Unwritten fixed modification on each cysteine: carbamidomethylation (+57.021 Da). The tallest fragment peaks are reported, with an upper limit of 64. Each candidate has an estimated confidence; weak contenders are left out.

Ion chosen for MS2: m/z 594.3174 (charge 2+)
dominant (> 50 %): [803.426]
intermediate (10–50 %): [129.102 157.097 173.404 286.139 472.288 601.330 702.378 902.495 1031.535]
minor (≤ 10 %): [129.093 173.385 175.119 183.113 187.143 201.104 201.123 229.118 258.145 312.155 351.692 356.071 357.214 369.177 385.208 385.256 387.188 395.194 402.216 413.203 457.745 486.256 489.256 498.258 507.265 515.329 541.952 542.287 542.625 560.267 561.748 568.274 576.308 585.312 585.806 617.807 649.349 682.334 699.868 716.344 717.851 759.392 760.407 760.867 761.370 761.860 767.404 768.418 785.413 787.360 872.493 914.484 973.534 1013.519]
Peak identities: y1 +R (175.12), y3 +PL (385.26), y4 +S (472.29), y5 +E (601.33), y6 +T (702.38), y6(2+) (351.69), y7 +T (803.43), y7(2+) (402.22), y8 +V (902.50), y9 +E (1031.54), b2 +GV (157.10), b3 +E (286.14), b4 +V (385.21), b5 +T (486.26), b7 +TE (716.34), b10 +SPL (1013.52), y7-H2O (785.41), y9-H2O(2+) (507.27), a2 (129.10), a3 (258.15), a4 (357.21), p-H2O(2+) (585.31), p-NH3(2+) (585.81), VT-H2O internal (183.11), VT internal (201.12), VE internal (229.12)
Best hit: GVEVTTESPLR
Posterior probability: 99%
Modified residues: none
Precursor mass error: +0.7 ppm
Explained intensity: 76%
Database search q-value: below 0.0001
Precursor neutral mass: 1186.620 Da
Order taken from the database: G1-V2, P9-L10

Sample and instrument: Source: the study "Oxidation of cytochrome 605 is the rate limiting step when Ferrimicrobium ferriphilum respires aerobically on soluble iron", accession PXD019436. Organism of origin: Ferrimicrobium acidiphilum DSM 19497. Sample details: run type: fraction series; strain: DSM 19497; material: cells; fraction: basic reverse phase fraction 05. Proteins were subjected to digestion with trypsin. The instrument in this experiment was Orbitrap Fusion; ions were fragmented by HCD.